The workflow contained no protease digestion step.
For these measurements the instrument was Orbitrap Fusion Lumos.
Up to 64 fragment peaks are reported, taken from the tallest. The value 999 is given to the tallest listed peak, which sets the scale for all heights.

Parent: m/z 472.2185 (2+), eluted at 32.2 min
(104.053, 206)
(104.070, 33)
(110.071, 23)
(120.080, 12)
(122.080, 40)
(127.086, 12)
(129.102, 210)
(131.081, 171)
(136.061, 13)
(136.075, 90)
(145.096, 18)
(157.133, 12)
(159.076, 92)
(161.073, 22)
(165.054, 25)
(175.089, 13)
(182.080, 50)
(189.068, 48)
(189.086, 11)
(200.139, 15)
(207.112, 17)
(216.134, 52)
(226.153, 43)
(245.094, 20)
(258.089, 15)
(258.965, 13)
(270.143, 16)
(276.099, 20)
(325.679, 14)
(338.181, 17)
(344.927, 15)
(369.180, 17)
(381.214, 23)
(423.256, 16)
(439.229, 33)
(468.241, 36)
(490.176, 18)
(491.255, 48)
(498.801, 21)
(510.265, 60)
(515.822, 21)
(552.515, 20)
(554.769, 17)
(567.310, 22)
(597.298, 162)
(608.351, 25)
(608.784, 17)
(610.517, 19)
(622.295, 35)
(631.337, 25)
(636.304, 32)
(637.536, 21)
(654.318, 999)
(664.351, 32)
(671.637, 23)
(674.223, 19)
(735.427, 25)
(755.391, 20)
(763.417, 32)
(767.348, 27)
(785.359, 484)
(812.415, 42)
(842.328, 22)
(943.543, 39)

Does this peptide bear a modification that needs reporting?
None to report.

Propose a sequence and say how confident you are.
SAMGSATRY
ID confidence: 99%
Close rivals: n/a

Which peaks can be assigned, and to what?
104.053 Imm-M; 131.081 a2+; 136.075 Imm-Y; 159.076 b2+; 161.073 int. MG-CO; 182.080 y1+; 189.068 int. MG; 258.089 int. MGS-H2O; 276.099 int. MGS; 338.181 y2+; 439.229 y3+; 510.265 y4+; 597.298 y5+; 636.304 y6-H2O+; 654.318 y6+; 767.348 y7-H2O+; 785.359 y7+

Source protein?
Runt-related transcription factor 1 (RUNX1, Q01196, Homo sapiens), residues 342 to 350.

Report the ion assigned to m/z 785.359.
m/z 785.359, ion y7+, the last 7 residues (MGSATRY), charge 1+.

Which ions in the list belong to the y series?
y1, y2, y3, y4, y5, y6 and y7.